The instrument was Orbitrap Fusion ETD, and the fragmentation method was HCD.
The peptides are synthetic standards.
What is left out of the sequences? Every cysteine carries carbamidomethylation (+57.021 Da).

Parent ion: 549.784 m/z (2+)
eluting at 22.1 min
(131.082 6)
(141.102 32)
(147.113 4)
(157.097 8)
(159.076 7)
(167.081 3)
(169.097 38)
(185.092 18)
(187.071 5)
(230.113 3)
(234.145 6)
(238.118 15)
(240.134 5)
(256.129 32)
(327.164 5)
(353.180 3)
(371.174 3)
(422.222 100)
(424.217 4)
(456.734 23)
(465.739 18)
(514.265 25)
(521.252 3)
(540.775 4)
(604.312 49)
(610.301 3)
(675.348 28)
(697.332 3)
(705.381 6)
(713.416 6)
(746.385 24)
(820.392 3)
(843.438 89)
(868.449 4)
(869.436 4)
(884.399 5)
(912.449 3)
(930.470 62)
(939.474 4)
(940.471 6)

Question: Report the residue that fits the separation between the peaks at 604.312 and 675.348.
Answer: The interval measures 71.036 and matches alanine (A), residue mass 71.037.

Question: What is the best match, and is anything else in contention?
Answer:
1. APSPAAPCLSK (confident, 99%)

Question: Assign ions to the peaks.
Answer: y8²⁺ = 422.222, y8 = 843.438, y9 = 930.470, y5 = 604.312, b2 = 169.097, b3 = 256.129, a2 = 141.102, y6 = 675.348, y10²⁺ = 514.265, y7 = 746.385, y9-H2O²⁺ = 456.734, int PS = 185.092, y9²⁺ = 465.739, b3-H2O = 238.118, int PS-CO = 157.097, y2 = 234.145, int PAA = 240.134, int SPAA = 327.164, b5 = 424.217, p-H2O²⁺ = 540.775, y1 = 147.113, int PCL = 371.174, b4 = 353.180, int PAAPCL = 610.301, int PS-H2O = 167.081

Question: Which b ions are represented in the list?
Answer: b2, b3, b4 and b5.

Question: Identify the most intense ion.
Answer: That peak, m/z 422.222, is y8²⁺: the last 8 residues (PAAPCLSK), charge 2+.

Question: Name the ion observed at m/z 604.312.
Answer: The peak at m/z 604.312 comes from y5, that is, the last 5 residues (PCLSK), charge 1+.

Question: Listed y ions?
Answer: y1, y2, y5, y6, y7, y8, y9 and y10.